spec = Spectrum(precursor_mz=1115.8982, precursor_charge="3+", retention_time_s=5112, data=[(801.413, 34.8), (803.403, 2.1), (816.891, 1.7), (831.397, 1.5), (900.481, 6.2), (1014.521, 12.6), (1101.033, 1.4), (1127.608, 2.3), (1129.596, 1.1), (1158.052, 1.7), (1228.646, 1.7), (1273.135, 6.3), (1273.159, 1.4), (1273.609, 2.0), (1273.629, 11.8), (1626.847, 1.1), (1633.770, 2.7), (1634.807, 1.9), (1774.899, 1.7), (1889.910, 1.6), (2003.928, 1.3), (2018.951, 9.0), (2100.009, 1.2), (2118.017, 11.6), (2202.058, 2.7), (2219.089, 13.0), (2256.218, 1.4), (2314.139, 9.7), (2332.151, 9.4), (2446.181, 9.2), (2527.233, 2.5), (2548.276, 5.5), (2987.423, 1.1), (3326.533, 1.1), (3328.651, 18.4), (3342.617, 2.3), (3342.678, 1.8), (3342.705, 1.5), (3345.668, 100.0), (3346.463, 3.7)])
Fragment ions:
3345.668  parent+
801.413  y7+
2219.089  b20+
1014.521  y9+
1273.629  b23++ isotope
2118.017  b19+
2314.139  b21-H2O+
2332.151  b21+
2446.181  b22+
2018.951  b18+
1273.135  b23++
900.481  y8+
2202.058  b20-NH3+
2527.233  b23-H2O+
1127.608  y10+
1228.646  y11+
1158.052  b21-NH3++
1774.899  b16+
1889.910  b17+
831.397  b15++
1101.033  b20-H2O++
2100.009  b19-H2O+
2987.423  b27+
Suggested sequence: VEEVGDKPLSSDELYLDEVTLNVPEDTALR
Confidence: good
Other candidates: nothing close
Molecular formula: C145H233N35O55
Calculated monoisotopic mass: 3344.6511 Da
Precursor error: +6.5 ppm
Matched intensity: 83%
Bonds covered: 10 of 29
Precursor neutral mass: 3344.673 Da
Order taken from the database: V1-Y15, P24-T27, A28-R30

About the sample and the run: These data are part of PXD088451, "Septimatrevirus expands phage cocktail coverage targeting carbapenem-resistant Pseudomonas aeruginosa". The digesting enzyme was trypsin. Which instrument? timsTOF HT.